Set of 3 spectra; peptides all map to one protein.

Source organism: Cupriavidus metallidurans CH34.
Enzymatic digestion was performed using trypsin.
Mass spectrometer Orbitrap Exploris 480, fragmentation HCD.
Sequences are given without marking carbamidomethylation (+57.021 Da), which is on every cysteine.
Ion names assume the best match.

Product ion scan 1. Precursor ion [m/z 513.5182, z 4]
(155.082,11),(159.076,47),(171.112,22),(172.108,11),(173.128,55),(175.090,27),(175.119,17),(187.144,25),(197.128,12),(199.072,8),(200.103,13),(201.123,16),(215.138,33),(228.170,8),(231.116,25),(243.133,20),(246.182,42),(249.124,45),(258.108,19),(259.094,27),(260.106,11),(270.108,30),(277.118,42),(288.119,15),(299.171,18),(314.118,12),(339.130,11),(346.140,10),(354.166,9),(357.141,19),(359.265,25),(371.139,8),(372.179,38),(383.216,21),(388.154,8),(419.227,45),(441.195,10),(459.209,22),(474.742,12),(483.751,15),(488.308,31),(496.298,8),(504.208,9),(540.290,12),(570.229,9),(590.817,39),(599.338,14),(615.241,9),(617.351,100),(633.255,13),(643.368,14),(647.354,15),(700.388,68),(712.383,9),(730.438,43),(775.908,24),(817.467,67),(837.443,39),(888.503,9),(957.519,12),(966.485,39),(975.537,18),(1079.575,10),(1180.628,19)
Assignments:
m/z 700.39: y(6)
m/z 419.23: y(7)++
m/z 837.44: y(7)
m/z 590.82: y(10)++
m/z 966.49: y(8)
m/z 775.91: y(14)++
m/z 171.11: b(2)
m/z 383.22: y(3)
m/z 258.11: internal GAE
m/z 1180.63: y(10)
m/z 299.17: b(3)
m/z 175.12: y(1)
m/z 647.35: y(11)++
m/z 483.75: y(8)++
m/z 643.37: y(5)
m/z 474.74: y(8)-H2O++
m/z 540.29: y(9)++
m/z 260.11: internal AMG
m/z 1079.58: y(9)
m/z 496.30: y(4)
Putative IDs:
* GLQAMGAEITIEHGFIHAR (99%)

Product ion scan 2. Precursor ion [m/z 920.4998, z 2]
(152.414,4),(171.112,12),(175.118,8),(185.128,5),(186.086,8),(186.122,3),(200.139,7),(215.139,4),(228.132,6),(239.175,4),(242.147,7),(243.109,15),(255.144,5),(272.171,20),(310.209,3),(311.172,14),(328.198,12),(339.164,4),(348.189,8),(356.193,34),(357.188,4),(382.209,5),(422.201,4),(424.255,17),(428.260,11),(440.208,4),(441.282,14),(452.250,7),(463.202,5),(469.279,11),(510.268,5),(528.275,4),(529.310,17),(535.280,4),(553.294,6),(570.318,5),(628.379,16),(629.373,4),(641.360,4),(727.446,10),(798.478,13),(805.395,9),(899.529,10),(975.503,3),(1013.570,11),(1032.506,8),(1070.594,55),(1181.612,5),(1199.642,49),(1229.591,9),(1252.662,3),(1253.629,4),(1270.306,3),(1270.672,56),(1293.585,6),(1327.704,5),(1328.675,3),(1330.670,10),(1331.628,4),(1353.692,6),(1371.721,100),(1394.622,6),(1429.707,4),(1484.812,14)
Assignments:
m/z 1371.72: y(14)
m/z 1270.67: y(13)
m/z 1070.59: y(11)
m/z 1199.64: y(12)
m/z 356.19: b(4)
m/z 272.17: y(2)
m/z 529.31: y(5)
m/z 628.38: y(6)
m/z 243.11: internal GAN
m/z 441.28: a(5)
m/z 1484.81: y(15)
m/z 798.48: y(8)
m/z 328.20: a(4)
m/z 171.11: b(2)
m/z 428.26: y(4)
m/z 469.28: b(5)
m/z 1013.57: y(10)
m/z 899.53: y(9)
m/z 727.45: y(7)
m/z 186.09: internal AN
m/z 175.12: y(1)
m/z 242.15: b(3)
m/z 452.25: b(5)-NH3
m/z 200.14: internal NI-CO
m/z 228.13: internal NI
m/z 553.29: b(6)-NH3
m/z 1181.61: y(12)-H2O
m/z 255.14: y(2)-NH3
m/z 570.32: b(6)
m/z 339.16: b(4)-NH3
m/z 641.36: b(7)
m/z 215.14: internal IT
m/z 1252.66: y(13)-H2O
Putative IDs:
* LGANITAEGNTAVVTGVPR (99%)

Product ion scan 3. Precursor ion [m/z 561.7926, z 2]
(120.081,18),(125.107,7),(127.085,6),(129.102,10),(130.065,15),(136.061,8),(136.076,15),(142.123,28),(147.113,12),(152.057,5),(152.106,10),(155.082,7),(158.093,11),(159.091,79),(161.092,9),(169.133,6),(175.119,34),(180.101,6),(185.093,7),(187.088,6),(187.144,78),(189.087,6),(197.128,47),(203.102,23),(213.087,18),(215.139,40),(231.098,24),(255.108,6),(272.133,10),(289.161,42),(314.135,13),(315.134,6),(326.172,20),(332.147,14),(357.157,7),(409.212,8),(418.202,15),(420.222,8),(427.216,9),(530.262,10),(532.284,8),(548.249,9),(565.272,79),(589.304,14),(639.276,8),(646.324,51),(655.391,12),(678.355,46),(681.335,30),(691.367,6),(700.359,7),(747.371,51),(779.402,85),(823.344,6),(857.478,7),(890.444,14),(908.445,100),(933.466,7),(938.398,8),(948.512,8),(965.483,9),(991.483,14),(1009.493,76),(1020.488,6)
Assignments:
m/z 908.45: y(7)
m/z 779.40: y(6)
m/z 565.27: y(4)
m/z 187.14: a(2)
m/z 1009.49: y(8)
m/z 197.13: b(2)-H2O
m/z 678.36: y(5)
m/z 289.16: y(2)
m/z 215.14: b(2)
m/z 175.12: y(1)
m/z 231.10: internal TE
m/z 203.10: internal TE-CO
m/z 326.17: b(3)-H2O
m/z 213.09: internal TE-H2O
m/z 120.08: imm(F)
m/z 418.20: y(3)
m/z 332.15: internal TET
m/z 991.48: y(8)-H2O
m/z 314.14: internal TET-H2O
m/z 158.09: y(1)-NH3
m/z 272.13: y(2)-NH3
m/z 548.25: y(4)-NH3
m/z 427.22: b(4)-H2O
Putative IDs:
* ITETIFENR (99%)

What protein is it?
UDP-N-acetylglucosamine 1-carboxyvinyltransferase (murA, Q1LIA4).

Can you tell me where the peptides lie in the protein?
GLQAMGAEITIEHGFIHAR (129-147), ITETIFENR (322-330), LGANITAEGNTAVVTGVPR (340-358).

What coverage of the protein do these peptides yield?
They cover 47 of 416 residues (11%).